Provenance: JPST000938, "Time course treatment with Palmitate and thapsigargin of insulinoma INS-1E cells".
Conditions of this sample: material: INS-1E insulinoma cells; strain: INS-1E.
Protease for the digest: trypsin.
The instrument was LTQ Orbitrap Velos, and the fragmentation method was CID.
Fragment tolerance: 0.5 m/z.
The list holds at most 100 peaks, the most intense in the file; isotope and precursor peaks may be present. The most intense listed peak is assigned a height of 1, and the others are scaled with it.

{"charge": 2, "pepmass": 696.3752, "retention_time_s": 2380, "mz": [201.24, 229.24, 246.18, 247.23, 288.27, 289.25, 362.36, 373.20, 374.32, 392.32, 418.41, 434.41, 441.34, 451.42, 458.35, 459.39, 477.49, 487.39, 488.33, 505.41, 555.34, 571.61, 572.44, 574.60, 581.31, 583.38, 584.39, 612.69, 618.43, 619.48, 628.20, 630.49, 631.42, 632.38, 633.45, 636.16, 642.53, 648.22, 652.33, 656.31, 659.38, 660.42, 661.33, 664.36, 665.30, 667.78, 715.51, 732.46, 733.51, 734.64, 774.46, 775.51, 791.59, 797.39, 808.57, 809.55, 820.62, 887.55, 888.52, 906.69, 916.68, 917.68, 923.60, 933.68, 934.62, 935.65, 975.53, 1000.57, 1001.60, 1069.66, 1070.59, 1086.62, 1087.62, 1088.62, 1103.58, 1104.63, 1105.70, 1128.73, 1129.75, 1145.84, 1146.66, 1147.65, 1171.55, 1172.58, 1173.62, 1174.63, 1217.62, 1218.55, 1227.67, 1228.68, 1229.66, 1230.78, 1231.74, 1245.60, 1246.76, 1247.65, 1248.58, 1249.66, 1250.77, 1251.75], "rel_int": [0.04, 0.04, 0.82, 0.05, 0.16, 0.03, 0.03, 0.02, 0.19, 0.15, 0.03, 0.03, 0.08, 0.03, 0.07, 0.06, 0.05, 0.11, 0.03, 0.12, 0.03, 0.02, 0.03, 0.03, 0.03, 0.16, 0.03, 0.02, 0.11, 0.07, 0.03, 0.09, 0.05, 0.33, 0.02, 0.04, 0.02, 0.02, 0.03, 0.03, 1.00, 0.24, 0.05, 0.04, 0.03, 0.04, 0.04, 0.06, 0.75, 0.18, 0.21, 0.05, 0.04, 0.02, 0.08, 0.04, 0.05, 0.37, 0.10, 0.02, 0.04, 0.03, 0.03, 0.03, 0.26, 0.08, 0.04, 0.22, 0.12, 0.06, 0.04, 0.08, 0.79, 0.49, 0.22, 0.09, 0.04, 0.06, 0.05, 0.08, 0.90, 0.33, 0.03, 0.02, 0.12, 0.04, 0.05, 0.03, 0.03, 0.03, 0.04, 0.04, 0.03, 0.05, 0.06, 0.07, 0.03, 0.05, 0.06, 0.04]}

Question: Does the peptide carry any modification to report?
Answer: Yes, it bears an iTRAQ 8-plex tag on the N-terminus.

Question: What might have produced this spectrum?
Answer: (+304.21)-SILDSNPDAR
Conf.: very strong
Could also be: n/a

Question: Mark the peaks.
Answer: y2 = 246.18; y4 = 458.35; y5 = 572.44; y6 = 659.38; y7 = 774.46; y8 = 887.55; y9 = 1000.57; b1 = 392.32; b2 = 505.41; b3 = 618.43; b4 = 733.51; b5 = 820.62; b6 = 934.62; b8 = 1146.66; b9 = 1217.62; y2-NH3 = 229.24; y4-NH3 = 441.34; y5-NH3 = 555.34; b2-H2O = 487.39; b4-H2O = 715.51; b8-H2O = 1128.73; a2 = 477.49; b2-H2O isotope = 488.33; y6 isotope = 660.42; b4 isotope = 734.64; y7 isotope = 775.51; y8 isotope = 888.52; b6 isotope = 935.65; y9 isotope = 1001.60; b8 isotope = 1147.65; b9 isotope = 1218.55